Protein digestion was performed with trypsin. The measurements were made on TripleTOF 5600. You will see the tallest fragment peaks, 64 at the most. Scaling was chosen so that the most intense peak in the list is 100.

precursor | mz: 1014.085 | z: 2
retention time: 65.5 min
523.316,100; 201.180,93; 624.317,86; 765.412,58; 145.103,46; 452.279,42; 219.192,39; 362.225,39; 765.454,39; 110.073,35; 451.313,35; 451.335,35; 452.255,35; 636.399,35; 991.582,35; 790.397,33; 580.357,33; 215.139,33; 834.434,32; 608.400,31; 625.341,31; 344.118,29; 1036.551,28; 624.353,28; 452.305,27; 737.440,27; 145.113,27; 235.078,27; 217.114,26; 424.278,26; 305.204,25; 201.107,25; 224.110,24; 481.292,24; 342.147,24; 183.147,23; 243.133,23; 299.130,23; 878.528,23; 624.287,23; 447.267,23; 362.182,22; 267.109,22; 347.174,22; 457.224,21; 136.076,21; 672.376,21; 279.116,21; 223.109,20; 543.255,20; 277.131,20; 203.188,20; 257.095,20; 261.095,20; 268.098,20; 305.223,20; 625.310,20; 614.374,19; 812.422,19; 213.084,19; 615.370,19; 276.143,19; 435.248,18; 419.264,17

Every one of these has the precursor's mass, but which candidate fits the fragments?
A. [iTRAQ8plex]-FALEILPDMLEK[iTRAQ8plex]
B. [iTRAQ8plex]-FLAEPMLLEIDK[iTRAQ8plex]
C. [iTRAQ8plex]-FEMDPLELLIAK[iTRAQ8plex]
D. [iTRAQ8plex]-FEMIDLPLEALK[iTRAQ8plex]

A
Totals of matched b and y ions: 8 for A, 4 for B, 2 for C and 2 for D.

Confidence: confident, 99%
Assignments:
a1: 424.278
y1: 451.313
b1: 452.279
b2: 523.316
y2: 580.357
a3: 608.400
b3: 636.399
b4: 765.454
b5: 878.528
y6: 1036.551